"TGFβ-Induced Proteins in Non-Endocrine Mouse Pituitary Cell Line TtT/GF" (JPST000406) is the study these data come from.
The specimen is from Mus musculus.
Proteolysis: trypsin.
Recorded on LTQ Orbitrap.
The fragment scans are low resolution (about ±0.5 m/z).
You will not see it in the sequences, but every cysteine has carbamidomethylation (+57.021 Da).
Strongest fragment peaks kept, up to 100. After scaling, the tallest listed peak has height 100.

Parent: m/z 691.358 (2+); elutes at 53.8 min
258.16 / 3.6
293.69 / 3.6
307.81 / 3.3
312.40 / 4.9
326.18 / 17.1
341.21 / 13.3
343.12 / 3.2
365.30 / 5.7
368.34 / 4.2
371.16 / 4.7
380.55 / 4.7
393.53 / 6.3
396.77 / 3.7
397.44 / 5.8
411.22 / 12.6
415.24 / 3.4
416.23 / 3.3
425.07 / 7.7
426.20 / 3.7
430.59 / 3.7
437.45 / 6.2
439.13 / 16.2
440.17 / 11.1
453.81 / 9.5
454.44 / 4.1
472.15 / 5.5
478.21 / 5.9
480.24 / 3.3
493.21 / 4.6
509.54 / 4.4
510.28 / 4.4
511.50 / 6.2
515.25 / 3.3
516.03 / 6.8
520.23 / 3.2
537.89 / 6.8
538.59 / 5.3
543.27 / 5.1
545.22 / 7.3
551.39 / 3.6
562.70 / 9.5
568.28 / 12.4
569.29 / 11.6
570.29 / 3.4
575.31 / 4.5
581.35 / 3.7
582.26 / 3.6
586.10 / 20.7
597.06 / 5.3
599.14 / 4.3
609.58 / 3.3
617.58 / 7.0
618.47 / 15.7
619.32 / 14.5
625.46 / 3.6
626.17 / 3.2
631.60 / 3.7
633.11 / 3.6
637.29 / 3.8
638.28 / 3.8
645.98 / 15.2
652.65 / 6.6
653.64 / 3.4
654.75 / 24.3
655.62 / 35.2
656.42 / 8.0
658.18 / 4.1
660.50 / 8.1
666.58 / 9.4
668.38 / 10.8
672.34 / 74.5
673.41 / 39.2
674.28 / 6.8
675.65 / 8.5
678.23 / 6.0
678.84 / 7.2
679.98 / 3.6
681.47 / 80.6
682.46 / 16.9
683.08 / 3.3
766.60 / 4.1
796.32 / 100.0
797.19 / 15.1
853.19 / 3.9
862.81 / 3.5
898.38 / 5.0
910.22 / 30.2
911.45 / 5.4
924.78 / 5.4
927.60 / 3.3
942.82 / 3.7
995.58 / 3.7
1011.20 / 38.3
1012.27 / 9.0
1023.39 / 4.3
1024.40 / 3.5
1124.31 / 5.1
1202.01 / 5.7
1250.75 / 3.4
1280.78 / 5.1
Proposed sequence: GSIITNPCVVCR[Label:13C(6)] (confidence 0.99)
Monoisotopic mass: 1380.6949 Da
Intensity explained: 27%
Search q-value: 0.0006
Source protein: DnaJ homolog subfamily A member 3, mitochondrial (Dnaja3, Q99M87)
Location: 282-293
Measured neutral mass: 1380.701 Da
Order not fixed by the main ion series: G1-I3, P7-V10, C11-R12
Fragment matches:
- y6, 796.32
- y8, 1011.20
- y7, 910.22
- b6, 586.10
- y6 13C, 797.19
- y2, 341.21
- b6-H2O, 568.28
- y9²⁺, 562.70
- y8 13C, 1012.27
- b5, 472.15
- b4, 371.16
- b10-H2O, 1023.39
- b3, 258.16
- a4, 343.12